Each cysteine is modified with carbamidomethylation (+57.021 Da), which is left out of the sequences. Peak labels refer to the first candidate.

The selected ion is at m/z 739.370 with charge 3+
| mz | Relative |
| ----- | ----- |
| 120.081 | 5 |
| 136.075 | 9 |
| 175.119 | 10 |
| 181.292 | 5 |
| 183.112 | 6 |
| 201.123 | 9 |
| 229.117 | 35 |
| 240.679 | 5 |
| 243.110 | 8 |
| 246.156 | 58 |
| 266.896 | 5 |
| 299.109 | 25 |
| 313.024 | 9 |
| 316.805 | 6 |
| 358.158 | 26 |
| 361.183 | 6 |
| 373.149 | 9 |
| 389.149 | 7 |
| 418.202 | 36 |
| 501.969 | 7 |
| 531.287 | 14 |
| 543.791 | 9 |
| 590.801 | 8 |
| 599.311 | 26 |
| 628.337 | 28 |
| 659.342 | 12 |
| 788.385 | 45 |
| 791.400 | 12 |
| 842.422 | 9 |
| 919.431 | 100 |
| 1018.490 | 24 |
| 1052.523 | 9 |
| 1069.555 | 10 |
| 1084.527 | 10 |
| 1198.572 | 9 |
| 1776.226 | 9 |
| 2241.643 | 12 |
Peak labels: y1 +R = 175.119, y2 +A = 246.156, y3 +D = 361.183, y4 +G = 418.202, y5 +L = 531.287, y6 +Q = 659.342, y7 +E = 788.385, y8 +M = 919.431, y9 +V = 1018.490, b2 +ID = 229.117, b3 +E = 358.158, b7 = 842.422, b9 +LN = 1069.555, b10++ +Q = 599.311, b9-NH3 = 1052.523, b10-NH3++ = 590.801, a2 = 201.123, NQ internal = 243.110, MEQ internal = 389.149
Possible identities:
1. IDEINKELNQVMEQLGDAR as its M+1 isotope (very likely, 90%)
Modifications: none; Monoisotopic mass: 2214.0950 Da; Backbone bonds with an ion: 13 of 18; Protein: Structural maintenance of chromosomes protein 1A (SMC1A, Q14683); Location: 470-488; Protein's organism: Homo sapiens

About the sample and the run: Organism(s): Homo sapiens. Enzyme: trypsin. Fragmentation = HCD.